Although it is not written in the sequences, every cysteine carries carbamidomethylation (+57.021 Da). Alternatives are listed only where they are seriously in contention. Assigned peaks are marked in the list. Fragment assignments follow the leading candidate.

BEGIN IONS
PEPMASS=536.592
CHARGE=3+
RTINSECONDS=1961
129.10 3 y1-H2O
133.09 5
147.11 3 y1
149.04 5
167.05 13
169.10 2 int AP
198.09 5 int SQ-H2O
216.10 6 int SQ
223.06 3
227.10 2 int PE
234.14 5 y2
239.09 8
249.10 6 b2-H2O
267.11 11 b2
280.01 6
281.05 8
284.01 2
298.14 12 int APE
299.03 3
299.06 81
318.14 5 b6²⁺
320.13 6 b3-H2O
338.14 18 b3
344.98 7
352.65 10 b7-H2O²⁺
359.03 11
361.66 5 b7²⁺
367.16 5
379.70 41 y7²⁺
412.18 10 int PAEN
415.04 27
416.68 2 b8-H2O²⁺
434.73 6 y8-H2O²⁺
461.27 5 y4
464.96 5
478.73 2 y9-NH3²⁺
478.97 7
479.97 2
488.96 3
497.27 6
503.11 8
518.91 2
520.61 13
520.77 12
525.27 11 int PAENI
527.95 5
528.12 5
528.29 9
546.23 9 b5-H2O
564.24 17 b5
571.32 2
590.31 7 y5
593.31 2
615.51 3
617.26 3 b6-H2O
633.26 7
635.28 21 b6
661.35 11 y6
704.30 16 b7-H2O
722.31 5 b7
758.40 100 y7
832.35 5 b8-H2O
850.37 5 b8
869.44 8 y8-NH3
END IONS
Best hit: EHAPEASQPAENISK
Estimated confidence: firm
Modified residues: none
Theoretical neutral mass: 1606.7587 Da
Bonds covered: 11 of 14
Protein: A-kinase-interacting protein 1 (AKIP1, Q9NQ31)
Location: 155-169
Observed mass: 1606.754 Da

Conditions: Taxonomy: Homo sapiens. Fragmentation = HCD.